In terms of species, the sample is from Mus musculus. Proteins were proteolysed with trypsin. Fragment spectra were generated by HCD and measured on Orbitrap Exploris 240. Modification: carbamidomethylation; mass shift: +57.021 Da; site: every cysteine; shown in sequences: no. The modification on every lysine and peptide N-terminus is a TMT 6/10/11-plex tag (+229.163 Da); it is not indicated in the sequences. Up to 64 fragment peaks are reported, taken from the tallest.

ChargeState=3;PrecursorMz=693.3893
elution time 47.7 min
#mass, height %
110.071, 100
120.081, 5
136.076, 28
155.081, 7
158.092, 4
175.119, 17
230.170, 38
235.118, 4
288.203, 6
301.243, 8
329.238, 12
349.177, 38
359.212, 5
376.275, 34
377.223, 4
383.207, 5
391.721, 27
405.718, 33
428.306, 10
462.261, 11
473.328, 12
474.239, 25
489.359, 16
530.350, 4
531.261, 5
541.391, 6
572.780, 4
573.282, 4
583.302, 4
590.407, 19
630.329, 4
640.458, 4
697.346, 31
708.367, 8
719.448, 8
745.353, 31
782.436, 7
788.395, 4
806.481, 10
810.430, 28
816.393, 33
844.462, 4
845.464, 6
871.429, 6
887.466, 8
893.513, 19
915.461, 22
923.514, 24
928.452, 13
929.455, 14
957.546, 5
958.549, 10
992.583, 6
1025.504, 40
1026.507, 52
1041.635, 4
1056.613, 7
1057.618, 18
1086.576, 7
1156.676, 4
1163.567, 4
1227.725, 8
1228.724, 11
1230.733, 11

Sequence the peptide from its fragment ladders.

The precursor ion (m/z 693.3893, charge 3+) has a neutral mass of 2077.146 Da.

y ladder from the C-terminus, baseline water + proton = 19.018:
y1 376.275: +357.257 = K(+229.16)
y2 489.359: +113.084 = L/I
y3 590.407: +101.048 = T
y4 719.448: +129.041 = E
y5 806.481: +87.033 = S
y6 893.513: +87.032 = S
y7 992.583: +99.070 = V
Taking the last y ion from MH+ leaves 1085.57 = residues not identified by this step

From the N-terminus, the b series, with one proton (1.007) as its origin:
b 583.302: +582.295 = residues not identified by this step
b 697.346: +114.044 = N
b 810.430: +113.084 = L/I
b 923.514: +113.084 = L/I
b 1086.576: +163.062 = Y

Reading, N- to C-terminus: [582.295 Da]NLLYVSSETLK (unresolved stretches are given as masses). L = Leu or Ile.

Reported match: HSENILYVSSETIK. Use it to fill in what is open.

Gap 582.295 -> (tmt)-HSE (582.296)
Its calculated mass is 2077.146 Da, and the precursor gives 2077.146.

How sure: 0.99
Marked peaks: [(110.071, "Imm-H"), (136.076, "Imm-Y"), (230.170, "intact tag"), (349.177, "b4^2"), (376.275, "y1"), (405.718, "b5^2"), (462.261, "b6^2"), (489.359, "y2"), (583.302, "b3"), (590.407, "y3"), (697.346, "b4"), (719.448, "y4"), (782.436, "a5"), (806.481, "y5"), (810.430, "b5"), (893.513, "y6"), (923.514, "b6"), (992.583, "y7"), (1086.576, "b7")]
Another precursor seems to contribute: VVLVTGAGGGLGR [z=2] - y1 175.119, b2 428.306, b3 541.391, b4 640.458, y10 844.462, y11 957.546, y12 1056.613